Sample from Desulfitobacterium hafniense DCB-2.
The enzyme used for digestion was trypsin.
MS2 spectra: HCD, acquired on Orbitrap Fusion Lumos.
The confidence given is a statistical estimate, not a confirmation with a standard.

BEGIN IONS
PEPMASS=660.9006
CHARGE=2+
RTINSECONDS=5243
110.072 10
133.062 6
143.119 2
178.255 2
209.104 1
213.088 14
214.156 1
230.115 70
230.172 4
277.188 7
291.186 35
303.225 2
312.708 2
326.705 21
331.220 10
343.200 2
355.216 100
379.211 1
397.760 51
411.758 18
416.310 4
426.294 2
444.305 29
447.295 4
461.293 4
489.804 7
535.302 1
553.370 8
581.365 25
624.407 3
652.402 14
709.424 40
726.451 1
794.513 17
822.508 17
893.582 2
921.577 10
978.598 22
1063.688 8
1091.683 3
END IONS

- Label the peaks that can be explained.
  110.072 immonium H; 133.062 y_1; 209.104 int HA; 213.088 y_2-NH3; 230.115 y_2; 230.172 tag ion; 303.225 a_1; 331.220 b_1; 343.200 y_3; 355.216 b_5(2+); 379.211 int LHAG; 411.758 b_6(2+); 416.310 a_2; 426.294 b_2-H2O; 444.305 b_2; 461.293 b_7(2+); 489.804 b_8(2+); 553.370 a_3; 581.365 b_3; 624.407 a_4; 652.402 b_4; 709.424 b_5; 794.513 a_6; 822.508 b_6; 893.582 a_7; 921.577 b_7; 978.598 b_8; 1063.688 a_9; 1091.683 b_9

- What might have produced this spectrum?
  (tmt)-TLHAGIVGLPN
Assignment confidence: 99%